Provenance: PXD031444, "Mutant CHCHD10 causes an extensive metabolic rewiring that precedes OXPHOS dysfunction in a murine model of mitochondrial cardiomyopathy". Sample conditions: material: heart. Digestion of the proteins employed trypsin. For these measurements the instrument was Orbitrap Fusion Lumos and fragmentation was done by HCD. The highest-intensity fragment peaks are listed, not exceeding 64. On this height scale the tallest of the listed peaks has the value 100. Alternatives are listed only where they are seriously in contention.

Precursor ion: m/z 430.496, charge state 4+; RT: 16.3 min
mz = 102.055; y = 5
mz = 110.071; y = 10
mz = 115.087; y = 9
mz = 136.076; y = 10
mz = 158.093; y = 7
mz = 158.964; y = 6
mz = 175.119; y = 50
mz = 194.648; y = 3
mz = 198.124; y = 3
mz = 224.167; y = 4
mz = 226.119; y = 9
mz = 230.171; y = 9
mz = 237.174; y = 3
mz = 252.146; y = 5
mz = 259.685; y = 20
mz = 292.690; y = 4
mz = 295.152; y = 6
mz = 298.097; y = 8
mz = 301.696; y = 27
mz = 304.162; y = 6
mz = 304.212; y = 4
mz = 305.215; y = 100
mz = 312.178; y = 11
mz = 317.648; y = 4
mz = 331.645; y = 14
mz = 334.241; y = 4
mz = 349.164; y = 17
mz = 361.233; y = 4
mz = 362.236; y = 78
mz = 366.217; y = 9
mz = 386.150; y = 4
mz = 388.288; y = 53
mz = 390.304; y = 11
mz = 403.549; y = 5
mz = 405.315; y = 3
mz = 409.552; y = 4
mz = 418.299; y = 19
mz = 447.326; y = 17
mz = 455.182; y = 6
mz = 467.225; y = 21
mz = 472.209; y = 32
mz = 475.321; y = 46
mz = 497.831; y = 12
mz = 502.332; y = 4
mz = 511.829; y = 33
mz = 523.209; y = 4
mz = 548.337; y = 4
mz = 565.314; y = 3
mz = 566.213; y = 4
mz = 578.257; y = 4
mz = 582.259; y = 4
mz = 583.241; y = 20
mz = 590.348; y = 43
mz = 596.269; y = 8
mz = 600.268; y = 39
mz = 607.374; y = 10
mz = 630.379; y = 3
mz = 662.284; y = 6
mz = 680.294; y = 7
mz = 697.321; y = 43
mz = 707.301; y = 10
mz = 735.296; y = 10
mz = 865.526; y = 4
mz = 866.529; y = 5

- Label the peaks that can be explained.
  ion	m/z
y1	175.119
y2	312.178
y3	472.209
y4	600.268
y5	697.321
y5++	349.164
y6++	565.314
b1	362.236
b2	475.321
b3	590.348
b4++	511.829
y1-NH3	158.093
y2-NH3	295.152
y3-NH3	455.182
y4-H2O	582.259
y4-NH3	583.241
y5-NH3	680.294
a1	334.241
a2	447.326
int(PQ-CO)	198.124
int(PQ)	226.119
int(C(cam)H)	298.097
int(PQC(cam))	386.150
int(PQC(cam)H)	523.209
int(DK(tmtpro))	548.337
Imm-H	110.071
intact tag	305.215

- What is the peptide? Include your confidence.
  1. (tmtpro)-GIDK(tmtpro)PQC(cam)HR (99%)

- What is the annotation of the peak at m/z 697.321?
  Identity of m/z 697.321: y5 - the last 5 residues (PQCHR), charge 1+.

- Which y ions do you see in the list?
  y1, y2, y3, y4, y5 and y6.